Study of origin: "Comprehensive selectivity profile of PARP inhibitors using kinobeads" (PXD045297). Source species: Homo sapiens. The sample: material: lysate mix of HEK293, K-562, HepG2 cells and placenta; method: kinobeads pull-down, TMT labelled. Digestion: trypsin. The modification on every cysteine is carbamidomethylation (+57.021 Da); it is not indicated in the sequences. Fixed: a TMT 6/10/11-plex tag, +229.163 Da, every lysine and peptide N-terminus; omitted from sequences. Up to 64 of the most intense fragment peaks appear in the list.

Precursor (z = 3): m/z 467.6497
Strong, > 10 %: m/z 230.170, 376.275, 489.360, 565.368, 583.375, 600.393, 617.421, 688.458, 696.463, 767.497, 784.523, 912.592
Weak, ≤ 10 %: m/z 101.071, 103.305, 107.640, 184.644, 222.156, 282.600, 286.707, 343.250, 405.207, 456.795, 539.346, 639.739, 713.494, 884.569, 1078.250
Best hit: RLTIAQIK
Chance of being right: 99%
PTMs: only the fixed ones | Calculated mass: 1399.9281 Da | Intensity explained: 83% | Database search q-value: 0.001 | Organism: Homo sapiens | Neutral mass: 1399.927 Da | Order taken from the database: R1-T3
Matched peaks: imm. Q = 101.071, cleaved tag = 230.170, y1 = 376.275, b6++ = 456.795, y2 = 489.360, b3-NH3 = 583.375, b3 = 600.393, y3 = 617.421, y4 = 688.458, b4-NH3 = 696.463, b4 = 713.494, b5-NH3 = 767.497, b5 = 784.523, y6-H2O = 884.569, b6 = 912.592